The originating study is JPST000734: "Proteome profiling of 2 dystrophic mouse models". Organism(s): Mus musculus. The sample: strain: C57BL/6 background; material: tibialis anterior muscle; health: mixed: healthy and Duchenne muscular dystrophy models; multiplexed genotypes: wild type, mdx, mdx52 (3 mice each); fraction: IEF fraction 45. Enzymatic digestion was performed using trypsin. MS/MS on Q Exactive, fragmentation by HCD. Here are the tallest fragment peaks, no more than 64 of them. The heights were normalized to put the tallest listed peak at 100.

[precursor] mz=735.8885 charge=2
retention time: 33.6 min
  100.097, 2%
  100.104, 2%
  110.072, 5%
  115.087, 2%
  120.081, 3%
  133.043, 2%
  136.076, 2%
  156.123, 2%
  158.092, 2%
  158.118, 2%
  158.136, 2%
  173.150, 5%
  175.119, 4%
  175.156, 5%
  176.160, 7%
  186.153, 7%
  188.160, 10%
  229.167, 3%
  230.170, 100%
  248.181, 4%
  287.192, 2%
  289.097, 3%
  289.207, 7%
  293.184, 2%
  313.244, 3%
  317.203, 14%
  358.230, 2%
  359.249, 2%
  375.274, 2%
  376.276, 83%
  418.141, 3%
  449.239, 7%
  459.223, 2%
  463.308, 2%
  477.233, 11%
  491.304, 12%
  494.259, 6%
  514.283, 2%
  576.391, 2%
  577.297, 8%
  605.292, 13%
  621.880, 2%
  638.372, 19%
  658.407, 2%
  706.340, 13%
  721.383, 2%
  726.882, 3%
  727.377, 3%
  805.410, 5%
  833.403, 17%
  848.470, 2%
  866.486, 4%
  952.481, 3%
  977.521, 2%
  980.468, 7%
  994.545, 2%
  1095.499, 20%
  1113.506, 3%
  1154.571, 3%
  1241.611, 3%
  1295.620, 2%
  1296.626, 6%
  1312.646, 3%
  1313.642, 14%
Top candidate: (tmt)-SC(cam)QEVFDK(tmt)
Reliability: 99%
Formula: C58[13C]8H105N13[15N]2O20S
Monoisotopic mass: 1469.7590 Da
Explained intensity: 72%
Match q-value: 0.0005
Taxon: Mus musculus
Precursor neutral mass: 1469.762 Da
Assignments: 376.28 -> y(1), 491.30 -> y(2), 638.37 -> y(3), 866.49 -> y(5), 994.55 -> y(6), 1154.57 -> y(7), 317.20 -> b(1), 477.23 -> b(2), 605.29 -> b(3), 833.40 -> b(5), 980.47 -> b(6), 1095.50 -> b(7), 359.25 -> y(1)-NH3, 848.47 -> y(5)-H2O, 977.52 -> y(6)-NH3, 459.22 -> b(2)-H2O, 289.21 -> a(1), 449.24 -> a(2), 577.30 -> a(3), 805.41 -> a(5), 952.48 -> a(6), 726.88 -> prec-H2O 2+, 727.38 -> prec-NH3 2+, 289.10 -> C(cam)Q internal, 418.14 -> C(cam)QE internal, 120.08 -> immonium F, 133.04 -> immonium C(cam), 230.17 -> cleaved tag